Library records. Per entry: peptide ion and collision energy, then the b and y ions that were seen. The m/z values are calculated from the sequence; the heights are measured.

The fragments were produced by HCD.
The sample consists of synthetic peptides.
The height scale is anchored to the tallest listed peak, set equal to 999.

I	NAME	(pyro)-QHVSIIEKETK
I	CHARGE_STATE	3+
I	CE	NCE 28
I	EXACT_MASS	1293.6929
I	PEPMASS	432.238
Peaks
147.113 [120] y1
248.160 [430] y2
249.098 [999] b2
253.153 [60] y4²⁺
317.674 [60] y5²⁺
331.187 [10] b6²⁺
348.167 [420] b3
374.216 [190] y6²⁺
377.203 [150] y3
430.758 [120] y7²⁺
435.199 [440] b4
474.274 [460] y8²⁺
505.298 [300] y4
523.808 [310] y9²⁺
548.283 [260] b5
574.801 [40] b10²⁺
634.341 [679] y5
661.367 [120] b6
747.425 [340] y6
790.409 [70] b7
860.509 [50] y7
918.504 [20] b8
947.541 [50] y8

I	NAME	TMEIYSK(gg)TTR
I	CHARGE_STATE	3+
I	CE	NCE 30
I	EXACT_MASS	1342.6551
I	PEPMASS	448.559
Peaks
175.119 [210] y1
233.095 [539] b2
276.167 [260] y2
310.180 [90] y4²⁺
353.696 [230] y5²⁺
362.138 [410] b3
377.214 [839] y3
435.227 [440] y6²⁺
475.222 [130] b4
491.769 [100] y7²⁺
556.291 [30] y8²⁺
619.352 [360] y4
621.811 [20] y9²⁺
638.285 [20] b5
706.384 [969] y5
869.448 [999] y6
982.532 [130] y7
1111.574 [50] y8

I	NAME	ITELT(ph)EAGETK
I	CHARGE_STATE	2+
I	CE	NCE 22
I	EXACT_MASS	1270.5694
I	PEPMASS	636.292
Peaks
147.113 [180] y1
215.139 [999] b2
248.160 [410] y2
344.182 [300] b3
434.225 [400] y4
457.266 [190] b4
505.262 [370] y5
529.226 [430] y9²⁺
579.750 [659] y10²⁺
634.304 [250] y6
815.318 [430] y7
928.402 [539] y8
1024.423 [230] b9
1057.445 [659] y9
1158.493 [539] y10

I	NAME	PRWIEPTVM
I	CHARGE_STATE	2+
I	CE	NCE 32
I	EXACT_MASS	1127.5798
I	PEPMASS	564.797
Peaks
150.058 [500] y1
249.127 [302] y2
254.161 [83] b2
341.687 [125] b5²⁺
390.214 [260] b6²⁺
440.240 [52] b3
440.737 [135] b7²⁺
447.227 [114] y4
490.272 [21] b8²⁺
553.325 [187] b4
682.367 [999] b5
779.420 [21] b6
880.468 [614] b7
979.536 [260] b8

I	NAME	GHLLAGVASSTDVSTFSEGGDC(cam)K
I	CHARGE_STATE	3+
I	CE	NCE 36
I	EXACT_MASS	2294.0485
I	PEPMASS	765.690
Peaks
147.113 [100] y1
195.088 [519] b2
307.143 [999] y2
308.172 [509] b3
421.256 [210] b4
422.170 [140] y3
479.192 [140] y4
492.293 [290] b5
536.213 [609] y5
549.314 [270] b6
648.383 [799] b7
665.256 [290] y6
719.420 [360] b8
752.288 [729] y7
806.452 [100] b9
899.356 [260] y8
1000.404 [180] y9
1087.436 [460] y10
1109.559 [180] b12

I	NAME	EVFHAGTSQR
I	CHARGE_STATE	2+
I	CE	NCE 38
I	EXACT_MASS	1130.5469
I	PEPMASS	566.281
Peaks
175.119 [150] y1
229.118 [120] b2
303.178 [20] y2
321.156 [20] b6²⁺
378.691 [410] y7²⁺
390.210 [40] y3
452.225 [100] y8²⁺
491.257 [40] y4
501.759 [10] y9²⁺
513.246 [60] b4
548.279 [549] y5
584.283 [30] b5
619.316 [999] y6
756.375 [320] y7
903.443 [170] y8

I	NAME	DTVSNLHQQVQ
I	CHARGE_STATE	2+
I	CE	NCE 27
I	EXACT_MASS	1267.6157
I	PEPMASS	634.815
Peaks
147.076 [937] y1
217.082 [125] b2
246.145 [156] y2
316.150 [31] b3
403.182 [31] b4
512.246 [62] b9²⁺
561.781 [999] b10²⁺
577.302 [219] y10²⁺
639.321 [62] y5
866.448 [62] y7
953.480 [187] y8
1023.485 [219] b9
1122.554 [500] b10

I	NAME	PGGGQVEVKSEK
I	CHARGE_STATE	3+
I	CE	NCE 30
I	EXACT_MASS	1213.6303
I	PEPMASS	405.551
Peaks
147.113 [350] y1
155.081 [170] b2
212.103 [90] b3
246.145 [30] y4²⁺
269.124 [200] b4
276.155 [110] y2
295.679 [150] y5²⁺
360.200 [40] y6²⁺
363.187 [719] y3
397.183 [999] b5
409.735 [60] y7²⁺
470.248 [40] b10²⁺
473.764 [20] y8²⁺
491.282 [609] y4
496.251 [380] b6
502.275 [120] y9²⁺
530.785 [140] y10²⁺
559.296 [529] y11²⁺
590.351 [689] y5
625.294 [230] b7
719.393 [899] y6
724.362 [70] b8
818.462 [490] y7
852.457 [30] b9
946.520 [30] y8

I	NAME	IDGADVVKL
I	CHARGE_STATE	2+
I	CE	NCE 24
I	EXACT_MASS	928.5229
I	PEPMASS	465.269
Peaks
132.102 [280] y1
229.118 [470] b2
260.197 [210] y2
286.140 [70] b3
357.177 [30] b4
359.265 [80] y3
408.727 [20] y8²⁺
458.334 [70] y4
472.204 [30] b5
571.272 [60] b6
573.361 [190] y5
644.398 [50] y6
670.341 [70] b7
701.419 [919] y7
798.436 [270] b8
816.446 [999] y8